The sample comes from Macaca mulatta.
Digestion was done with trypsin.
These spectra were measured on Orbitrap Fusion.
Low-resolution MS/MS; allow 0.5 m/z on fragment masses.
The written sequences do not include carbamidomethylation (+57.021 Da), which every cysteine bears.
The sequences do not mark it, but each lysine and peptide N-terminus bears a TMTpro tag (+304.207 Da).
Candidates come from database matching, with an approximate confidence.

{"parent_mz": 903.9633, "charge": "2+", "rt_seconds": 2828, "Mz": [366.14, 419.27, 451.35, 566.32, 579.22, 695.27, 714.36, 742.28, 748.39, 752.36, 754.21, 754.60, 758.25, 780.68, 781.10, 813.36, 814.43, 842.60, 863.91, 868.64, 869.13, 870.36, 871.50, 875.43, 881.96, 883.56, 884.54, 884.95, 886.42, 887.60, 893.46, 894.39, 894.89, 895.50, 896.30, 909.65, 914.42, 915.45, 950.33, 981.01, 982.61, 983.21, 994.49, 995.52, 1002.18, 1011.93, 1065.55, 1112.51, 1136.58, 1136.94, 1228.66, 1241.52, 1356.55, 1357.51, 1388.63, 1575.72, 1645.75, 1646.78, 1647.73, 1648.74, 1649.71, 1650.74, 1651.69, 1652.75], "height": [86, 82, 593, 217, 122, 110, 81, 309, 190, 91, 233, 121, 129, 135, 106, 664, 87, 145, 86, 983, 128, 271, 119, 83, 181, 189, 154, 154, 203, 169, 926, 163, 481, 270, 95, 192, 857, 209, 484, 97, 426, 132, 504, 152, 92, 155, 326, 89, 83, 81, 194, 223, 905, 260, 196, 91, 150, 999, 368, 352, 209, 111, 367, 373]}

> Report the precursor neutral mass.
Evaluating 2 × (m/z − 1.00728) gives 1805.912 Da.

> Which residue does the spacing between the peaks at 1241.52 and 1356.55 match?
Here the gap is 115.03, a match for aspartate (D) with its residue mass of 115.03.

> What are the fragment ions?
y1 +K = 451.35, y2 +D = 566.32, y3 +E = 695.27, y5 +PT = 893.46, y6 +T = 994.49, y7 +A = 1065.55, y8 +Y = 1228.66, y9 +C = 1388.63, b1 +N = 419.27, b2 +C = 579.22, b3 +Y = 742.28, b4 +A = 813.36, b5 +T = 914.42, b7 +PT = 1112.51, b8 +E = 1241.52, b9 +D = 1356.55, y5-H2O = 875.43, a3 = 714.36, a5 = 886.42, precursor-H2O++ = 894.89, b4 iso1 = 814.43, y5 iso1 = 894.39, b5 iso1 = 915.45, y6 iso1 = 995.52, b9 iso1 = 1357.51

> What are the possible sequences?
NCYATPTEDK
Assignment confidence: firm, 99%
Lower-ranked matches: none close

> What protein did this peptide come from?
Pancreatic zymogen granule membrane protein GP-2 (EGK_12564, G7NPY1), residues 400 to 409; it is shared, with other genes numbering 1.

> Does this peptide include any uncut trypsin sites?
No missed cleavages.